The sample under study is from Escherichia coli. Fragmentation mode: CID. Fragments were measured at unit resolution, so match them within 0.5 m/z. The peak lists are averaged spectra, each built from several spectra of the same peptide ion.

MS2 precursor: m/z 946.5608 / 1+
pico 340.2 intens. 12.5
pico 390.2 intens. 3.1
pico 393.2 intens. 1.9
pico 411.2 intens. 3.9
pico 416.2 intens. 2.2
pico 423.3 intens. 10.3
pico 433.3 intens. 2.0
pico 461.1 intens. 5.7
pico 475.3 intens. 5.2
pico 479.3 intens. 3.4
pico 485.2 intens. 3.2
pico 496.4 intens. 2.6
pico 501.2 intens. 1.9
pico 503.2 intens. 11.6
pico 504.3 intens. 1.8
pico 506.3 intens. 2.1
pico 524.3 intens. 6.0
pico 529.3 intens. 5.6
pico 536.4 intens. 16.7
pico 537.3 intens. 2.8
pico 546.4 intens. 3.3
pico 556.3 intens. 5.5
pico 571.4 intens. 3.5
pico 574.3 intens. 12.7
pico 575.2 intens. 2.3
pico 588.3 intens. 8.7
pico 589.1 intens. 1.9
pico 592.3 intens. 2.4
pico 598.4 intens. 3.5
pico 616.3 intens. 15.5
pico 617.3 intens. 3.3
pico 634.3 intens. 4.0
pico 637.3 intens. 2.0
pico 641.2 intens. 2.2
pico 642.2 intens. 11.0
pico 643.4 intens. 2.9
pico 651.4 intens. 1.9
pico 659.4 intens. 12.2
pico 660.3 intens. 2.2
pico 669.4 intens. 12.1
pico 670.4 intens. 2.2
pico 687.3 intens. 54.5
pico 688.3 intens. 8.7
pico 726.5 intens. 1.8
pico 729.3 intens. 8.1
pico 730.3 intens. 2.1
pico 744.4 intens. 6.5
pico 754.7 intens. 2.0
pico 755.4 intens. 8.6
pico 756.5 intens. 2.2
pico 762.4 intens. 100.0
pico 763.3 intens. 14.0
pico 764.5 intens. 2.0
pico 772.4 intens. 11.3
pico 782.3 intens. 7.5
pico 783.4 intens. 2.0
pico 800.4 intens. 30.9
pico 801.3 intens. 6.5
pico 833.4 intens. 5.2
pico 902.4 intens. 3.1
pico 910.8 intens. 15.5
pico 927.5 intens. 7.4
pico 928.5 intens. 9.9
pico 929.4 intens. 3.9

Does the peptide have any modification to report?
No, nothing to report.

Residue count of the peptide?
The peptide is 8 residues long.

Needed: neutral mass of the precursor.
Evaluating 1 × (m/z − 1.00728) gives 945.554 Da.

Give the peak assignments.
y3 at 423.3, y4 at 536.4, y6 at 762.4, b6 at 687.3, b7 at 800.4, b6-H2O at 669.4, a6 at 659.4, a7 at 772.4, precursor-H2O at 928.5, y4 M+1 at 537.3, b6-H2O M+1 at 670.4, b6 M+1 at 688.3, y6 M+1 at 763.3, b7 M+1 at 801.3

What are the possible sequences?
IAPELYLK, high

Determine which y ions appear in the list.
y3, y4 and y6.